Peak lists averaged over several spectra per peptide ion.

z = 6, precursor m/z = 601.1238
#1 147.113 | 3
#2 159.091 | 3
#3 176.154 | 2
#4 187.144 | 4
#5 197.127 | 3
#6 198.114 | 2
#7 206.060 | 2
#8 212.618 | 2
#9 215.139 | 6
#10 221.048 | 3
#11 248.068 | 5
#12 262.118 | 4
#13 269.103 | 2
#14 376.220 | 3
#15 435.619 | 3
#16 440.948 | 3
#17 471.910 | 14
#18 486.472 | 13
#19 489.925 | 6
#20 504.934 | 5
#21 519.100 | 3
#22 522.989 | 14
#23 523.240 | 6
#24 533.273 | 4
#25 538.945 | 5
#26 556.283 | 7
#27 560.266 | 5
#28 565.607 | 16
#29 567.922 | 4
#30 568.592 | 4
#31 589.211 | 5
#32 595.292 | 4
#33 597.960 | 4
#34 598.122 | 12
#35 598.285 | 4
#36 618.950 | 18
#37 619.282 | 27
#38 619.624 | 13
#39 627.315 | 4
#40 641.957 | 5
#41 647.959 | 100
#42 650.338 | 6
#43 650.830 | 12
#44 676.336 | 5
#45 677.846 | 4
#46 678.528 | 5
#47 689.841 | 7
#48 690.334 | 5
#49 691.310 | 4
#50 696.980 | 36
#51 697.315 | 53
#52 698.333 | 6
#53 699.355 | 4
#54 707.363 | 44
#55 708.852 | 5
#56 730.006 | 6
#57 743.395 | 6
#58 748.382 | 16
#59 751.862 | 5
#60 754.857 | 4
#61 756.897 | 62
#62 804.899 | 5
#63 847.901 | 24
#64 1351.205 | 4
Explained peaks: 147.113 = y1; 159.091 = immonium W; 187.144 = a2; 197.127 = b2-H2O; 215.139 = b2; 248.068 = int. SC[+57.0215]; 269.103 = int. MH; 376.220 = y3; 471.910 = b12 3+; 504.934 = b13 3+; 598.122 = p-H2O 6+; 598.285 = p-NH3 6+; 619.282 = y15 3+; 619.624 = y15 3+ M+1; 627.315 = b6-NH3; 650.338 = b11 2+; 676.336 = y5; 689.841 = y11 2+; 690.334 = y11 2+ M+1; 697.315 = y17 3+; 698.333 = b18 3+; 707.363 = b12 2+; 748.382 = b13-NH3 2+; 756.897 = b13 2+; 804.899 = y13 2+
Candidate: LTVDKSRWQQGNVFSC[+57.0215]SVMHEALHN[+0.9840]HYTQK (80%)

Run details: For these spectra the fragmentation method was HCD.